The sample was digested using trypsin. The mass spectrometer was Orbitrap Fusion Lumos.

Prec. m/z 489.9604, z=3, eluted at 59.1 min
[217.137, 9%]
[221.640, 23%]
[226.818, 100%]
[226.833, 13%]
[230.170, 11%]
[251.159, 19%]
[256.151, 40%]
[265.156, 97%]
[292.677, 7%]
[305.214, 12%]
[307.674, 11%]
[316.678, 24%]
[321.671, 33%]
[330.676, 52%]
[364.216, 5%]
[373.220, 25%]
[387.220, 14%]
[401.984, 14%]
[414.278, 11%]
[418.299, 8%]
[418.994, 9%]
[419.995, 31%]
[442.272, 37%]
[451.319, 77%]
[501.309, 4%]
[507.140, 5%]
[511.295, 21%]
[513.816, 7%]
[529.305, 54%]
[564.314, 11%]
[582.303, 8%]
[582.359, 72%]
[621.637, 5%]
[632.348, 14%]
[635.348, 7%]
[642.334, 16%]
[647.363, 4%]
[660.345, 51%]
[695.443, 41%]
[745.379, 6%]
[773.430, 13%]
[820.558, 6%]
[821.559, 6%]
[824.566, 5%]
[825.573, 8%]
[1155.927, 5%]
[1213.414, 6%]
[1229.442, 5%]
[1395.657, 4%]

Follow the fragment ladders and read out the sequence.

Precursor: m/z 489.9604; charge: 3+; neutral mass: 1466.859 Da.

In the y series, reading runs from the C-terminus and begins at water plus a proton (19.018):
y1 451.319: +432.301 = K(+304.21)
y2 582.359: +131.040 = M
y3 695.443: +113.084 = L/I
MH+ exceeds the last y ion by 772.42, corresponding to a stretch that the mass alone does not identify

b ions: N-terminus first, starting mass one proton (1.007):
b1 442.272: +441.265 = H with the terminal +304.21
b2 529.305: +87.033 = S
b3 660.345: +131.040 = M
b4 773.430: +113.085 = L/I
How far from the last b ion to MH+ minus water? 676.43 = a stretch that the mass alone does not identify

The spectrum matches (tmtpro)-HSMILMK(tmtpro), whose calculated mass is 1466.860 Da. Note that the steps do not separate L from I.

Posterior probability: 0.99
Marked peaks: 451.319 (y1+), 582.359 (y2+), 695.443 (y3+), 442.272 (b1+), 221.640 (b1++), 529.305 (b2+), 265.156 (b2++), 660.345 (b3+), 330.676 (b3++), 773.430 (b4+), 387.220 (b4++), 511.295 (b2-H2O+), 256.151 (b2-H2O++), 642.334 (b3-H2O+), 321.671 (b3-H2O++), 414.278 (a1+), 501.309 (a2+), 632.348 (a3+), 305.214 (whole tag)